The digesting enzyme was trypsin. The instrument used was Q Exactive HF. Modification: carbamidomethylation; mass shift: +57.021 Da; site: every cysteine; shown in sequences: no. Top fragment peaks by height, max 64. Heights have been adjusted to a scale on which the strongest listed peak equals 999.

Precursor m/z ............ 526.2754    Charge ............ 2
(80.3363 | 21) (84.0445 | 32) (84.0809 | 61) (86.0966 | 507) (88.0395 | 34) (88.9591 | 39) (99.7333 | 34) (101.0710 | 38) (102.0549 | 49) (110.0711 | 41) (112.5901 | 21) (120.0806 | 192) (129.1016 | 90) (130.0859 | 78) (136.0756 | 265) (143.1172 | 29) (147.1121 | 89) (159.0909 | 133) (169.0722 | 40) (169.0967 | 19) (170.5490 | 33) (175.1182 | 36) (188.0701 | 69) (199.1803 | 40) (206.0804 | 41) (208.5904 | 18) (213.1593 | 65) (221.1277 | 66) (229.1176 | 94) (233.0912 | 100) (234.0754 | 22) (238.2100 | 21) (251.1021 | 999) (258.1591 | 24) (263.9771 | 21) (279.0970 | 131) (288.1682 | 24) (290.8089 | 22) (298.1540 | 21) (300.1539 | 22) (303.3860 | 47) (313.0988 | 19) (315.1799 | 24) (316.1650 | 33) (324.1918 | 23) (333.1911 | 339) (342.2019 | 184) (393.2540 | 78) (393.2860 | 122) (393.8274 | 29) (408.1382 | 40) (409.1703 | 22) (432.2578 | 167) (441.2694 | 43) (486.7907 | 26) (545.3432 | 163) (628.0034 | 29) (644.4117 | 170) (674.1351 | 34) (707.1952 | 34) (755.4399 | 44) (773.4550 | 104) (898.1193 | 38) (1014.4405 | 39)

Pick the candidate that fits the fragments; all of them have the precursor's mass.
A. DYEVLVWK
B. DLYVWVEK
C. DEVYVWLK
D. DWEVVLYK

A, that is, DYEVLVWK.

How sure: almost certain, 99%
Annotated peaks:
* 147.1121 = y1
* 333.1911 = y2
* 432.2578 = y3
* 545.3432 = y4
* 644.4117 = y5
* 773.4550 = y6
* 279.0970 = b2
* 408.1382 = b3
* 129.1016 = y1-H2O
* 130.0859 = y1-NH3
* 315.1799 = y2-H2O
* 316.1650 = y2-NH3
* 755.4399 = y6-H2O
* 88.0395 = a1
* 251.1021 = a2
* 213.1593 = internal VL
* 229.1176 = internal EV
* 324.1918 = internal EVL-H2O
* 342.2019 = internal EVL
* 441.2694 = internal EVLV
* 84.0445 = immonium E-H2O
* 84.0809 = immonium K-NH3
* 86.0966 = immonium L/I
* 102.0549 = immonium E
* 136.0756 = immonium Y
* 159.0909 = immonium W